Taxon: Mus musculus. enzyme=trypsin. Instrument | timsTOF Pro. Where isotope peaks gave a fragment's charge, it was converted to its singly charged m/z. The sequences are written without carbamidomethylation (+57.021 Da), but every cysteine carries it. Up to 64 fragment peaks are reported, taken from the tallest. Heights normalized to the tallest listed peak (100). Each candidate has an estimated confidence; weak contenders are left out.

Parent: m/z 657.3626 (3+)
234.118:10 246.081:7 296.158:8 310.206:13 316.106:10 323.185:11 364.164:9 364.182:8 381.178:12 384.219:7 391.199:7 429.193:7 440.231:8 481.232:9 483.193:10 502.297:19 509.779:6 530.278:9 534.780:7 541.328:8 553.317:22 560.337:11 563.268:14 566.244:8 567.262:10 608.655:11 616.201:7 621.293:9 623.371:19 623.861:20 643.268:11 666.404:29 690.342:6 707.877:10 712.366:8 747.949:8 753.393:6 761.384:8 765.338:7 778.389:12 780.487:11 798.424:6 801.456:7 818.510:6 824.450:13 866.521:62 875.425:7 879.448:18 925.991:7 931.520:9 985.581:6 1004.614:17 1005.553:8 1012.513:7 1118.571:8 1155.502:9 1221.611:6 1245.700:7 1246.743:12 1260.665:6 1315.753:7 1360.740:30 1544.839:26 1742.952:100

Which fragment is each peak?
y3 +HQR = 440.231 | y4 +I = 553.317 | y5 +L = 666.404 | y7 +SL = 866.521 | y8++ +H = 502.297 | y10 +EL = 1245.700 | y11 +D = 1360.740 | y13 +LA = 1544.839 | y15 +PT = 1742.952 | y8-H2O = 985.581 | y12-NH3++ = 707.877

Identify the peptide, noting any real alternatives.
LNPTLADELHSLLIHQR (secure)

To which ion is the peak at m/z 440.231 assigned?
The peak at m/z 440.231 belongs to y3, i.e. the last 3 residues (HQR), charge 1+.

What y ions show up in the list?
y3, y4, y5, y7, y8, y10, y11, y13 and y15.